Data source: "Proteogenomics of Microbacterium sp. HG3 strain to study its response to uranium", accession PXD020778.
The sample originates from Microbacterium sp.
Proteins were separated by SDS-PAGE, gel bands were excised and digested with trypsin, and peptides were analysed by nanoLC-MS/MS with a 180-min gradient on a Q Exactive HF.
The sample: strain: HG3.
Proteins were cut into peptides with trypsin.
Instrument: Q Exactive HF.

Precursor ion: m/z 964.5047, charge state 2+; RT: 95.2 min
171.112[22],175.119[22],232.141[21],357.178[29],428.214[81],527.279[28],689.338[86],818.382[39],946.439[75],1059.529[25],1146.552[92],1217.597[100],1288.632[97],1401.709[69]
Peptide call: ADVAAVIAASLQEPC(+57.02)TVGR
P(correct): 0.90
Modifications: carbamidomethylation on C15 | Chemical formula: C81H138N24O28S | Monoisotopic mass: 1926.9833 Da | Explained intensity: 100% | Bonds covered: 12 of 18
Marked peaks: [(175.119, "y(1)"), (232.141, "y(2)"), (689.338, "y(6)"), (818.382, "y(7)"), (946.439, "y(8)"), (1059.529, "y(9)"), (1146.552, "y(10)"), (1217.597, "y(11)"), (1288.632, "y(12)"), (1401.709, "y(13)"), (357.178, "b(4)"), (428.214, "b(5)"), (527.279, "b(6)"), (171.112, "int. VA")]